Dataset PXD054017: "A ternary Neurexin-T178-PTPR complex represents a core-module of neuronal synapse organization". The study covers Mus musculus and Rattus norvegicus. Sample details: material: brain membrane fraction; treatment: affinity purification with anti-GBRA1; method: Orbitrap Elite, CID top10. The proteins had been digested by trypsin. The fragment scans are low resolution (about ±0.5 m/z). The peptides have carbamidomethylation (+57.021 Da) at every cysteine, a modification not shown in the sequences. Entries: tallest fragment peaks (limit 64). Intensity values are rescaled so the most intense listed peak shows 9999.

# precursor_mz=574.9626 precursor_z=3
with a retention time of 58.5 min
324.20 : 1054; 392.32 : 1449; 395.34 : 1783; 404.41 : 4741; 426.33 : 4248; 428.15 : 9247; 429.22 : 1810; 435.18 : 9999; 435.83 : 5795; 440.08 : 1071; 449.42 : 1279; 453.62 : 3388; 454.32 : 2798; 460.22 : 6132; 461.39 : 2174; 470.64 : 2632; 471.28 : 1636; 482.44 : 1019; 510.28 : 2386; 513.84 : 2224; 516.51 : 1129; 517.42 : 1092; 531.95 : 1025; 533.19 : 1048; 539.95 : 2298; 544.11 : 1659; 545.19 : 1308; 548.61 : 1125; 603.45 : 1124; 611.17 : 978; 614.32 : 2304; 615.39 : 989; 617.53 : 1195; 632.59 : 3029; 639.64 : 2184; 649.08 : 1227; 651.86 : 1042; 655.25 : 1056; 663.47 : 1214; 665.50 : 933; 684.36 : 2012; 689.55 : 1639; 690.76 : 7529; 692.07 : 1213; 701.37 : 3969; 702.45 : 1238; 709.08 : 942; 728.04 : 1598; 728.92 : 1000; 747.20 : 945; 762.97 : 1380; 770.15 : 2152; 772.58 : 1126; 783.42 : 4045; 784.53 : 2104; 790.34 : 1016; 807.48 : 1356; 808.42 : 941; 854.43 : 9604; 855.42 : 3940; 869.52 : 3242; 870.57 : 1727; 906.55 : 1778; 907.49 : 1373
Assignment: [Formyl]-RFQPPEAPASWPGVR (moderate, 80%)
Precursor neutral mass: 1721.866 Da
Peak annotations: b6^2+ = 392.32, y4 or b7^2+ = 428.15, y8^2+ = 435.18, b3 = 460.22, b3 M+1 = 461.39, y5 = 614.32, y5 M+1 = 615.39, y12^2+ = 632.59, y6-NH3 = 684.36, y6 = 701.37, y6 M+1 = 702.45, y14^2+ = 770.15, b6 = 783.42, b6 M+1 = 784.53, b7 = 854.43, b7 M+1 = 855.42, y8 = 869.52, y8 M+1 = 870.57